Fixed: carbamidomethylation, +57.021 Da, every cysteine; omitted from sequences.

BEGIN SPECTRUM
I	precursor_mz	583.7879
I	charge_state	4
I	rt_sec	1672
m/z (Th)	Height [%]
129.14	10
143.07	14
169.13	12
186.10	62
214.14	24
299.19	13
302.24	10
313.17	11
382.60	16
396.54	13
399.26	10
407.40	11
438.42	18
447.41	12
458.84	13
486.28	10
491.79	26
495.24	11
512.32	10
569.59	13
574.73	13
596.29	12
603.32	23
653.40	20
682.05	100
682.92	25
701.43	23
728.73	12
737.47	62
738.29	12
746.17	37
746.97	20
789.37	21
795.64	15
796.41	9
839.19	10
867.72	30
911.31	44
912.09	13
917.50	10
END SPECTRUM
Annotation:
603.32 y5
302.24 y5^2
789.37 y7
917.50 y8
653.40 y12^2
682.05 y13^2
746.17 y14^2
795.64 y15^2
839.19 y16^2
867.72 y17^2
911.31 y18^2
214.14 b2
399.26 b4
512.32 b5
495.24 b5-NH3
186.10 a2
Candidates, best first:
1. NVQGISGSVQGGTTEKADGAHYR (confidence 0.99)
Elemental formula: C96H154N32O36
Calculated monoisotopic mass: 2331.1203 Da
Precursor error: +0.9 ppm
Backbone bonds with an ion: 12 of 22
Measured neutral mass: 2331.122 Da
Residues whose order the peaks leave open: N1-V2, Q3-G4, G12-E15, A17-D18, G19-R23

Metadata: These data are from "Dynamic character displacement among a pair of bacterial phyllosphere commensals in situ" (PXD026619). Species in the dataset: Rhizobium sp. Leaf68 and Sphingomonas sp. Leaf257. Digestion enzyme: trypsin. Instrument used: Orbitrap Fusion. Fragmentation used: HCD. Fragments were measured at unit resolution, so match them within 0.5 m/z.